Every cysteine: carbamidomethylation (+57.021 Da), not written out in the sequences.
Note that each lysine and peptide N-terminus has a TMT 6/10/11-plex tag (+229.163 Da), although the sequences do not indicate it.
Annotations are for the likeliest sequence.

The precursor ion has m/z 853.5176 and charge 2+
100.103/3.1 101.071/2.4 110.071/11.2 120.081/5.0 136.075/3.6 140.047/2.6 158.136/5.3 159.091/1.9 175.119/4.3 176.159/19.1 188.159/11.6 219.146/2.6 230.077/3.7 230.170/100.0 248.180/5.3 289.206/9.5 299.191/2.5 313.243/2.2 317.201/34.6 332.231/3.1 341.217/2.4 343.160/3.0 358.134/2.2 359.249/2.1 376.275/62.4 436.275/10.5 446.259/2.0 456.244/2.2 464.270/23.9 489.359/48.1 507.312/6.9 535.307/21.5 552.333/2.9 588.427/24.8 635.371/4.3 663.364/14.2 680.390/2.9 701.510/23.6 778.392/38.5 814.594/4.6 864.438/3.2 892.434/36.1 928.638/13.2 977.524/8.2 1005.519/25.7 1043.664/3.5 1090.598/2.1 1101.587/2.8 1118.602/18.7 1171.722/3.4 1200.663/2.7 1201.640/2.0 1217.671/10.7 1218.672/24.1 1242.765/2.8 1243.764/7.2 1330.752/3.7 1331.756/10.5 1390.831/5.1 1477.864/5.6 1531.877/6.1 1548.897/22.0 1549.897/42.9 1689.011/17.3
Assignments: imm(Q) at 101.071, imm(F) at 120.081, int. DN at 230.077, tag ion at 230.170, a1 at 289.206, b1 at 317.201, int. NIL at 341.217, int. DNI at 343.160, int. QDN at 358.134, y1-NH3 at 359.249, y1 at 376.275, a2 at 436.275, b2-H2O at 446.259, int. DNIL at 456.244, b2 at 464.270, y2 at 489.359, a3 at 507.312, b3 at 535.307, y3 at 588.427, a4 at 635.371, b4 at 663.364, y4 at 701.510, b5 at 778.392, y5 at 814.594, a6 at 864.438, b6 at 892.434, y6 at 928.638, a7 at 977.524, b7 at 1005.519, y7 at 1043.664, b8 at 1118.602, y8 at 1171.722, b9 at 1217.671, y9 at 1242.765, b10 at 1330.752
Top candidate: SFAQDNILVLK - high, 99%
Modified residues: only the fixed ones
Calculated mass: 1705.0180 Da
Explained intensity: 71%
Observed mass: 1705.021 Da
Residues whose order the peaks leave open: none

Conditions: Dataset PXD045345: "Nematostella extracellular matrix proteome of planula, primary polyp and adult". Sample: Nematostella vectensis. The proteins were cleaved with trypsin. What were the spectra measured on? Q Exactive.